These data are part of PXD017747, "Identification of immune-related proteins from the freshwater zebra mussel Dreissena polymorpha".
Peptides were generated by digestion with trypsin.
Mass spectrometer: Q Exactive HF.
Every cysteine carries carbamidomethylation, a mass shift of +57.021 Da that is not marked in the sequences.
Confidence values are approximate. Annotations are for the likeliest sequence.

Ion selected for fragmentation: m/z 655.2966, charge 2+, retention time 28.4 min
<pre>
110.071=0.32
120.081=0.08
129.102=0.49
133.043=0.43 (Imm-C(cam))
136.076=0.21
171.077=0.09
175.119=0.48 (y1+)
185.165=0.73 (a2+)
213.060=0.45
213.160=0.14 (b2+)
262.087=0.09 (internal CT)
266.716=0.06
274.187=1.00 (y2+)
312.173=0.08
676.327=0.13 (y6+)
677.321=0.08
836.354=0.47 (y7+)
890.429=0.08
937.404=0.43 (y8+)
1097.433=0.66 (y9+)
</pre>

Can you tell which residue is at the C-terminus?
R, that is, arginine.

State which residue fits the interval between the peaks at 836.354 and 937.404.
Peak-to-peak difference 101.050; matches threonine (T), residue mass 101.048.

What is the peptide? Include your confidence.
VICTCSEADVR, 0.99

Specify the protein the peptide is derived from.
Phosphofurin acidic cluster sorting protein 2 (DPMN_088448, A0A9D4QWE5), residues 494 to 504.

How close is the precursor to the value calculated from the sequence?
Computed m/z 655.2974, giving -1.2 ppm error.

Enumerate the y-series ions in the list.
y1, y2, y6, y7, y8 and y9.